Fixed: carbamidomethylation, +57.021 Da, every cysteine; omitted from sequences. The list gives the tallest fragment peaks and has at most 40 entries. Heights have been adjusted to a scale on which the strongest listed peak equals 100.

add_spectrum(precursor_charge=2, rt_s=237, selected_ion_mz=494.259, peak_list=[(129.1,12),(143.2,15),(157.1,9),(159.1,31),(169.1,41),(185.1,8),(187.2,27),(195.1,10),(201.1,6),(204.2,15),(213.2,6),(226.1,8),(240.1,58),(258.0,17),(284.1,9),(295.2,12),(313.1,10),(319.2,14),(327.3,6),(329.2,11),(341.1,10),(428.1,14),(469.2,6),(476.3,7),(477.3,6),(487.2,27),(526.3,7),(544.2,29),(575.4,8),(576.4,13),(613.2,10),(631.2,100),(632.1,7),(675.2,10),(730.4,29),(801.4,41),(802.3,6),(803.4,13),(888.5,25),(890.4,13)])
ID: VSAVSGPADGK (0.99)
PTMs: none | Calculated monoisotopic mass: 986.5033 Da | Measured neutral mass: 986.503 Da
Fragment annotation: 204.2 y2 +GK; 319.2 y3 +D; 487.2 y5 +PA; 544.2 y6 +G; 631.2 y7 +S; 730.4 y8 +V; 801.4 y9 +A; 888.5 y10 +S; 187.2 b2 +VS; 258.0 b3 +A; 129.1 y1-H2O; 469.2 y5-H2O; 526.3 y6-H2O; 613.2 y7-H2O; 169.1 b2-H2O; 240.1 b3-H2O; 159.1 a2; 329.2 a4; 632.1 y7 M+1; 802.3 y9 M+1

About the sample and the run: Enzyme used for proteolysis: trypsin. Instrument of acquisition: Orbitrap Fusion Lumos. Fragment tolerance: 0.5 m/z.